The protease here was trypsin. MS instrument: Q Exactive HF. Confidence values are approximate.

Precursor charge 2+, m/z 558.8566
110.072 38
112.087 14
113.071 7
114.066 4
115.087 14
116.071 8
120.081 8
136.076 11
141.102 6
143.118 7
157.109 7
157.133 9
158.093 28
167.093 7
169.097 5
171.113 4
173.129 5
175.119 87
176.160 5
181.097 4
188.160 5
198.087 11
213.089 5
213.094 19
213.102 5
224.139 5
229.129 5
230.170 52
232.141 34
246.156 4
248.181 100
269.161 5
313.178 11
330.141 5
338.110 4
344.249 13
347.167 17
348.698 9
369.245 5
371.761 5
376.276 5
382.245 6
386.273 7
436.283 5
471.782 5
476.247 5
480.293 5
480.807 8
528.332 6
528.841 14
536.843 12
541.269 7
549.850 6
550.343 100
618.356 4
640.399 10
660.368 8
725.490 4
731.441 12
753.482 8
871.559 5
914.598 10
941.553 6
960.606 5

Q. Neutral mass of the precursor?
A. 1115.699 Da, which is the difference m/z − 1.00728 multiplied by 2.

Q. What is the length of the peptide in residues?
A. It has 8 residues.

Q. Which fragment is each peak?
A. immonium R-NH3 at 112.087; y1-H2O at 157.109; y1-NH3 at 158.093; y1 at 175.119; y2-NH3 at 229.129; cleaved tag at 230.170; y2 at 246.156; b1 at 386.273; b6²⁺ at 436.283; parent-H2O²⁺ at 549.850; parent-NH3²⁺ at 550.343; y6 at 618.356; b4-NH3 at 640.399; y7 at 731.441; b5-NH3 at 753.482; b6 at 871.559

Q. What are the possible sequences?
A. [TMT6plex]-RITGLTAR (0.95)

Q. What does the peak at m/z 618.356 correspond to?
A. What appears at m/z 618.356 is y6, namely the last 6 residues (TGLTAR), charge 1+.

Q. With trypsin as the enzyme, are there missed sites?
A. Uncut after R1; total 1.

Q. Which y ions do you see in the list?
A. y1, y2, y6 and y7.